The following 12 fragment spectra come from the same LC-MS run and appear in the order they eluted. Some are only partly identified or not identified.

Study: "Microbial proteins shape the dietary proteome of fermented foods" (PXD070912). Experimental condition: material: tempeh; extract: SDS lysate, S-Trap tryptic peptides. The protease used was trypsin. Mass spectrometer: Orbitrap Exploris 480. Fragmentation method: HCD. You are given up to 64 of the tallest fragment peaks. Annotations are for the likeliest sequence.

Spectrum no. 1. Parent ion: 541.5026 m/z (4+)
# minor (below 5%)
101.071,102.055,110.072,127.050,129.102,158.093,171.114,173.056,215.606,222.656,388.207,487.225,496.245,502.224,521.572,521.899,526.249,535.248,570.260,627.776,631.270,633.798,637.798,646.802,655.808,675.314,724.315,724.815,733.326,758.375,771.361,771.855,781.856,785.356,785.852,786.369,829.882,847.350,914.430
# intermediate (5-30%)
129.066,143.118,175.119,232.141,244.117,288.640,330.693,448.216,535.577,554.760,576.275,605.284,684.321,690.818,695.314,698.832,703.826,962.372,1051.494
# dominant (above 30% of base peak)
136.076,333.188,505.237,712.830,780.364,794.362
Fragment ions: 712.83 = b14^2, 505.24 = y5, 136.08 = Y immonium, 794.36 = b15^2, 333.19 = y3, 576.28 = y6, 448.22 = y4, 703.83 = b14-18^2, 143.12 = a2, 684.32 = b13^2, 175.12 = y1, 288.64 = y6^2, 605.28 = b11^2, 232.14 = y2, 1051.49 = b9, 129.07 = int(AG), 554.76 = b10^2, 244.12 = y5-18^2, 675.31 = b13-18^2, 914.43 = b8, 487.23 = y5-18, 526.25 = b9^2, 646.80 = b12-18^2, 101.07 = Q immonium, 655.81 = b12^2, 110.07 = H immonium, 829.88 = b16^2, 785.85 = b15-17^2, 786.37 = b7, 785.36 = b15-18^2, 173.06 = int(GD), 158.09 = y1-17, 171.11 = b2, 758.38 = a7, 215.61 = y4-18^2
Putative peptide: GIDTDRQQHGTTGGYAGDTGR (confidence 99%)

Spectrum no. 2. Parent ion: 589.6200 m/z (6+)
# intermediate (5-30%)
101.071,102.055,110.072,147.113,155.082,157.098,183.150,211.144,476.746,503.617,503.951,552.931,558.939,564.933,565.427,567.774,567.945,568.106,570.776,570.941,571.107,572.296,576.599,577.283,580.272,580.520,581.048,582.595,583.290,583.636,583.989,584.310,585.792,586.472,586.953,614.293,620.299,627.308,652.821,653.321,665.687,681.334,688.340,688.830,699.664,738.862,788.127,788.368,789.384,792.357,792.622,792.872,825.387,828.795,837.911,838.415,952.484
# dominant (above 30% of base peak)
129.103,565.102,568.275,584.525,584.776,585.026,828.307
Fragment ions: 129.10 = y1-18, 570.94 = y33^6+i, 102.06 = E immonium, 110.07 = H immonium, 558.94 = y15^3, 738.86 = y13^2, 476.75 = y8^2, 688.34 = y12^2, 653.32 = b8, 571.11 = y33^6+2i, 147.11 = y1, 838.42 = y7-17, 952.48 = y8, 570.78 = y33^6, 652.82 = y11^2, 620.30 = b19^3, 789.38 = y14^2, 837.91 = y15^2, 183.15 = a2, 211.14 = b2, 101.07 = Q immonium
Putative peptide: LPGVGGGN(+0.98)NN(+0.98)KEHAHTTTAPTTATNHPADQHEKK (confidence 25%) / LPGVGGGN(+0.98)N(+0.98)NKEHAHTTTAPTTATNHPADQHEKK (confidence 20%) / LPGVGGGN(+0.98)NNKEHAHTTTAPTTATNHPADQHEKK selected as M+1 (confidence 15%) / LPGVGGGNN(+0.98)N(+0.98)KEHAHTTTAPTTATNHPADQHEKK (confidence 15%)

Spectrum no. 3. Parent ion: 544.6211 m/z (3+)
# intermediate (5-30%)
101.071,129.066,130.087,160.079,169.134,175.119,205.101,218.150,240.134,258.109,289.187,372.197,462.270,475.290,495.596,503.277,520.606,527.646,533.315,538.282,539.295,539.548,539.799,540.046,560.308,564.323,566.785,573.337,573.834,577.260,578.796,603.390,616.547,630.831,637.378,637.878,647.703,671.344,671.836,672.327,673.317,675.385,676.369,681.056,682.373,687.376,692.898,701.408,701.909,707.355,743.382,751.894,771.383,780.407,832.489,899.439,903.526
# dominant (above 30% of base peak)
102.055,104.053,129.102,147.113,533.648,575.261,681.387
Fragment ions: 129.10 = y1-18, 147.11 = y1, 102.06 = E immonium, 218.15 = y2, 630.83 = y12^2, 520.61 = y15^3, 101.07 = a2, 130.09 = y1-17, 687.38 = y13^2, 258.11 = b3, 129.07 = b2, 707.36 = b14^2, 671.84 = b13^2, 538.28 = precursor-18^3, 751.89 = y14^2, 743.38 = y14-17^2, 566.79 = y11^2, 780.41 = y15^2, 289.19 = y3
Putative peptide: AGEIKDRAAETAEAAK selected as M+1 (confidence 99%)

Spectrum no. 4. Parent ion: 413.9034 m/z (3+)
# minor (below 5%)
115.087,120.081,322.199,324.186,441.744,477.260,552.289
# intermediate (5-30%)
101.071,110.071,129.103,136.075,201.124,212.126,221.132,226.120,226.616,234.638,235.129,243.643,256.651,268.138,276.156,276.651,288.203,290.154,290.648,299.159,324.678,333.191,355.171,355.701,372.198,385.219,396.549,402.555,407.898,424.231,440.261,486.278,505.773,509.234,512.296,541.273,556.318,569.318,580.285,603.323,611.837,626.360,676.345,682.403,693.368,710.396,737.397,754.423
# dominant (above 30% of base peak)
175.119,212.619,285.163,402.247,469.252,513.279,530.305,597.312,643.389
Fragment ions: 530.31 = y4, 643.39 = y5, 597.31 = b5, 402.25 = y3, 513.28 = y4-17, 175.12 = y1, 469.25 = b4, 101.07 = a1, 299.16 = b5^2, 580.29 = b5-17, 355.17 = b3-17, 290.15 = b5-18^2, 407.90 = precursor-18^3, 290.65 = b5-17^2, 268.14 = b2-17, 235.13 = b4^2, 372.20 = b3, 710.40 = b6, 288.20 = y2, 569.32 = a5, 754.42 = y6-17, 693.37 = b6-17, 512.30 = y4-18, 385.22 = y3-17, 226.62 = b4-17^2, 626.36 = y5-17, 682.40 = a6, 226.12 = int(PQ), 556.32 = y9^2, 355.70 = b6^2, 322.20 = y5^2
Putative peptide: QRSPQLQNLR (confidence 99%)

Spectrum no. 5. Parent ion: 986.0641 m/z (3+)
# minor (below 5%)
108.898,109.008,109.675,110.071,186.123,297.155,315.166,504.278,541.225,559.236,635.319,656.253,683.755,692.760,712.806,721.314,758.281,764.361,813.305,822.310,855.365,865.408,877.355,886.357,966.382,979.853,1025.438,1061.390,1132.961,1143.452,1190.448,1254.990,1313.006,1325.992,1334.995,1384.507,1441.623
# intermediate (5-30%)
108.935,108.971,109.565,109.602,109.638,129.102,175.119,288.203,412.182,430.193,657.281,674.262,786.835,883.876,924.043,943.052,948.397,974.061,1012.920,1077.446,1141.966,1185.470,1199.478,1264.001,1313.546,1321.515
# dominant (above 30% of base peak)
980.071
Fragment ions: 288.20 = y2, 412.18 = b4-17, 430.19 = int(EGKD), 175.12 = y1, 656.25 = b6-17, 635.32 = y5, 297.16 = int(EGK-18), 1335.00 = b23^2, 865.41 = y7, 315.17 = int(EGK), 1325.99 = b23-18^2, 504.28 = y4, 764.36 = y6, 110.07 = H immonium
Putative peptide: NEGKDEDEEEEGHMQKCCTEMSELR (confidence 90%)

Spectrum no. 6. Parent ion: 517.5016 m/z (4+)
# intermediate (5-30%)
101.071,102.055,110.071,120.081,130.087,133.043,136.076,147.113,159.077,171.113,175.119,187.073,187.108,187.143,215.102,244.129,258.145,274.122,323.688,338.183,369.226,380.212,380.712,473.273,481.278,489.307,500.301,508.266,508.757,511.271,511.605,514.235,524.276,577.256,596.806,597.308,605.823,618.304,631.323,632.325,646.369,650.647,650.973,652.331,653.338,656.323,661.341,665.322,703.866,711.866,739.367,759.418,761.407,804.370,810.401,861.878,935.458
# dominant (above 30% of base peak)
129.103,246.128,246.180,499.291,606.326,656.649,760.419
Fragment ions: 129.10 = y1-18, 656.65 = y17^3, 246.18 = y2, 632.33 = y11-17^2, 147.11 = y1, 739.37 = y6, 102.06 = E immonium, 136.08 = Y immonium, 618.30 = y16^3, 810.40 = y7, 130.09 = y1-17, 187.11 = a2, 652.33 = y5, 524.28 = y4, 101.07 = Q immonium, 215.10 = b2, 258.15 = a3
Putative peptide: VDAN(+0.98)EEKNKDLASQYDVK (confidence 40%) / VDANEEKN(+0.98)KDLASQYDVK (confidence 40%)

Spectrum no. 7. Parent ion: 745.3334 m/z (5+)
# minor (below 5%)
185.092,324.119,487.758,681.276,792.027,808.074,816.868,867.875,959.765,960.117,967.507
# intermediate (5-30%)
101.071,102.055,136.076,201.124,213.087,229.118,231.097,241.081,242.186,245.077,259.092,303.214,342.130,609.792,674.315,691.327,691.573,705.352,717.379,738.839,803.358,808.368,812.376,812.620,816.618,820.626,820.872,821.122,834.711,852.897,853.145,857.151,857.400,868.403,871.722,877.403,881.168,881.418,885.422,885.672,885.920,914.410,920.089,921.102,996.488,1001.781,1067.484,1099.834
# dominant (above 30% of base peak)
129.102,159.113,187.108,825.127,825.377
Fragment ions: 102.06 = a1, 921.10 = y22^3, 342.13 = b3-18, 868.40 = y7, 303.21 = y2, 231.10 = b2, 213.09 = b2-18, 705.35 = y6, 101.07 = Q immonium, 996.49 = y8, 136.08 = Y immonium
Putative peptide: ETEVEEEDPELVTC(+57.02)KHQC(+57.02)QQQQQYTEGDKR selected as M+1 (confidence 40%)

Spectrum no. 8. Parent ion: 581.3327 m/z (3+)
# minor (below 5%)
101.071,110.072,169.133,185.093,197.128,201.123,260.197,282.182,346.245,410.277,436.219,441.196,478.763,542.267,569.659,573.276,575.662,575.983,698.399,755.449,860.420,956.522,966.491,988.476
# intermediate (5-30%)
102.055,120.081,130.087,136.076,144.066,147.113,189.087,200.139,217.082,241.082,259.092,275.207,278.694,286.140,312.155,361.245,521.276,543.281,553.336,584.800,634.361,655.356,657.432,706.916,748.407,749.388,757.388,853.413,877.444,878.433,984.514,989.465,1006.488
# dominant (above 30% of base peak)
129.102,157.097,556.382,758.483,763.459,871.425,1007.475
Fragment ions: 129.10 = y1-18, 758.48 = y6, 657.43 = y5, 147.11 = y1, 102.06 = E immonium, 984.51 = b10, 200.14 = y3-17^2, 130.09 = y1-17, 543.28 = b11^2, 575.66 = precursor-17^3, 966.49 = b10-18, 260.20 = y2, 101.07 = Q immonium
Putative peptide: LVGEN(+0.98)KGVADTQIRLK (confidence 25%)

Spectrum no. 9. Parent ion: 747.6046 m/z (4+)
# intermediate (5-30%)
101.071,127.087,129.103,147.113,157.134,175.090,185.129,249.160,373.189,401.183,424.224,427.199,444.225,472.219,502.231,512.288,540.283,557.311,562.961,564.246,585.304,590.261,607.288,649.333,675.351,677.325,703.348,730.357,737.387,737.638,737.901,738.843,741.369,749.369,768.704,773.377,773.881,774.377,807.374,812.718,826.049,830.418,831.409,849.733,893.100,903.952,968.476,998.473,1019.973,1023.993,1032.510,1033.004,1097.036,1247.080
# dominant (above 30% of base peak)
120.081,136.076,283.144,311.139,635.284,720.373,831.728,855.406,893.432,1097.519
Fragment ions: 283.14 = a2, 311.14 = b2, 136.08 = Y immonium, 120.08 = F immonium, 129.10 = y1-18, 1097.04 = y18^2, 424.22 = b3, 1033.00 = y17^2+i, 774.38 = y19^3, 903.95 = y15^2, 741.37 = y7, 968.48 = y16^2, 1032.51 = y17^2, 101.07 = Q immonium, 773.88 = y13^2, 1023.99 = y17-17^2, 147.11 = y1, 830.42 = y14^2, 831.41 = y21^3, 998.47 = y9
Putative peptide: FYLAGNQEQEFLKYQQ(+0.98)EQGGHQSQK selected as M+1 (confidence 20%) / FYLAGNQEQ(+0.98)EFLKYQQ(+0.98)EQGGHQSQK (confidence 15%) / FYLAGNQEQ(+0.98)EFLKYQ(+0.98)QEQGGHQSQK (confidence 15%) / FYLAGN(+0.98)QEQEFLKYQQ(+0.98)EQGGHQSQK (confidence 15%)

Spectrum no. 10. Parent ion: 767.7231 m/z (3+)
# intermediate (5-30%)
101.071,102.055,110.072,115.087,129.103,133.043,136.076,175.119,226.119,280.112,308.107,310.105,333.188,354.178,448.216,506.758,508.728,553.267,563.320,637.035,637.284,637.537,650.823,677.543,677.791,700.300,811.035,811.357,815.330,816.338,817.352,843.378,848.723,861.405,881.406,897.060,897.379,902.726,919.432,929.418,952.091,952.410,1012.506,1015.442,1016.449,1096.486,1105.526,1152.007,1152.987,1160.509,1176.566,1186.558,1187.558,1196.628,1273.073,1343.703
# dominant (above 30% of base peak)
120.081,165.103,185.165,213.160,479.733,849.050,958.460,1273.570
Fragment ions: 120.08 = F immonium, 958.46 = y9, 479.73 = y9^2, 506.76 = b8^2, 1196.63 = b10, 1343.70 = b11, 861.41 = y8, 1105.53 = y10, 1012.51 = b8, 175.12 = y1, 553.27 = y10^2, 101.07 = a1, 102.06 = E immonium, 1176.57 = y11
Putative peptide: QIERQVQ(+0.98)ELAFPGSAQDVER (confidence 30%) / QIERQ(+0.98)VQELAFPGSAQDVER (confidence 30%) / Q(+0.98)IERQVQELAFPGSAQDVER (confidence 25%)

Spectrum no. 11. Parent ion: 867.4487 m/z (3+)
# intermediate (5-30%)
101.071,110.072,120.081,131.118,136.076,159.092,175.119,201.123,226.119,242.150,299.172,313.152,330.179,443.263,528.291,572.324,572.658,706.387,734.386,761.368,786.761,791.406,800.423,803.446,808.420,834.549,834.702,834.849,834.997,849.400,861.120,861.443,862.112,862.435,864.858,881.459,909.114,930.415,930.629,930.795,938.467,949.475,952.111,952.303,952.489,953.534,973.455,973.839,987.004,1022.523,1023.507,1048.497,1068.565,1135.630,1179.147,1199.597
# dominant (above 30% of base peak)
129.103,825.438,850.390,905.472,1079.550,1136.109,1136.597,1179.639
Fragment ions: 905.47 = y16^2, 1079.55 = y19^2, 825.44 = y7, 443.26 = b4, 987.00 = y17^2, 1199.60 = y10, 330.18 = b3, 175.12 = y1, 791.41 = b7, 861.44 = precursor-18^3, 136.08 = Y immonium, 1022.52 = b19^2, 800.42 = y21^3, 953.53 = y8, 159.09 = W immonium, 1068.57 = y9, 313.15 = b3-17, 706.39 = y12^2, 808.42 = y7-17, 299.17 = int(INA)
Putative peptide: SNKINAYPSVDLVMDKPNGPVWR (confidence 99%)

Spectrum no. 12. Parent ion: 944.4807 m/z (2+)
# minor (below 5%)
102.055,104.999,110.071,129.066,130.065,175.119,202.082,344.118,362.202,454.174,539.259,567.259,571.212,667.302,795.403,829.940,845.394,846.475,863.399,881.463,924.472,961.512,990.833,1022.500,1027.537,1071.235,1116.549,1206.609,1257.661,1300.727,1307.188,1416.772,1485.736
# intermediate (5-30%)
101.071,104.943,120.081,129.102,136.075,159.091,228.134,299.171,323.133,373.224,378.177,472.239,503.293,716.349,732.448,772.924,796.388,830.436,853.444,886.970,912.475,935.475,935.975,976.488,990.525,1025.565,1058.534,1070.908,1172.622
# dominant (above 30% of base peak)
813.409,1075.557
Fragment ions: 813.41 = y7, 1075.56 = b9, 129.10 = y1-18, 732.45 = int(PFKFLV), 1172.62 = b10, 976.49 = b8, 912.48 = y8, 935.98 = precursor-17^2, 886.97 = y15^2, 120.08 = F immonium, 373.22 = int(PFK), 772.92 = y13^2, 830.44 = y14^2+i, 1025.57 = y9, 796.39 = y7-17, 935.48 = precursor-18^2, 101.07 = Q immonium, 1058.53 = b9-17, 829.94 = y14^2, 845.39 = b7-18, 863.40 = b7, 362.20 = y3, 795.40 = y7-18, 571.21 = b5-17, 1300.73 = y11, 667.30 = int(PPQESQ), 102.06 = E immonium, 344.12 = b3, 202.08 = a2
Putative peptide: N(+0.98)NNPFKFLVPPQESQK (confidence 75%) / NN(+0.98)NPFKFLVPPQESQK (confidence 20%)